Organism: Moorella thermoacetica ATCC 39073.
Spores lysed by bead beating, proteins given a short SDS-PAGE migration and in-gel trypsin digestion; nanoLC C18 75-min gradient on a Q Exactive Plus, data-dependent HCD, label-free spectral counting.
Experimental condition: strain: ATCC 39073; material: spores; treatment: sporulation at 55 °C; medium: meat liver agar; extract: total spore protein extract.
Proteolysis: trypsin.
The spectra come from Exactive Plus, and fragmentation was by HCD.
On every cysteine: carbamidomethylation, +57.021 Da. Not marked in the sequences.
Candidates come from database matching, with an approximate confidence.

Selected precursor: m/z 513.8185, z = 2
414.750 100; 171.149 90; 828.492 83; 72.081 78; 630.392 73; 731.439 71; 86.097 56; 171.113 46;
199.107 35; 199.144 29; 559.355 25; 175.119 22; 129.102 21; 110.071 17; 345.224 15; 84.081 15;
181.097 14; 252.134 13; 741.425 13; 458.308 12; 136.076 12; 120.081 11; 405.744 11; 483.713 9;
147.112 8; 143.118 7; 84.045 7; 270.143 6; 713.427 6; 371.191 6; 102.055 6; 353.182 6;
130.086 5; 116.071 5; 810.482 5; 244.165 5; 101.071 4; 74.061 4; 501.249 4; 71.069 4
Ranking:
1) VVPTATIGIR [99%]
Modified residues: none; Mass error: -0.9 ppm; Cleavages seen: 7 of 9; Observed mass: 1025.622 Da; Residues whose order the peaks leave open: G8-I9
Identified fragments: 72.081 is imm V; 74.061 is imm T; 86.097 is imm L/I; 143.118 is int. IG-CO; 171.113 is int. IG; 171.149 is a2; 175.119 is y1; 181.097 is int. PT-H2O; 199.107 is int. PT; 199.144 is b2; 252.134 is int. PTA-H2O; 270.143 is int. PTA; 345.224 is y3; 371.191 is int. PTAT; 405.744 is y8-H2O(2+); 414.750 is y8(2+); 458.308 is y4; 559.355 is y5; 630.392 is y6; 713.427 is y7-H2O; 731.439 is y7; 810.482 is y8-H2O; 828.492 is y8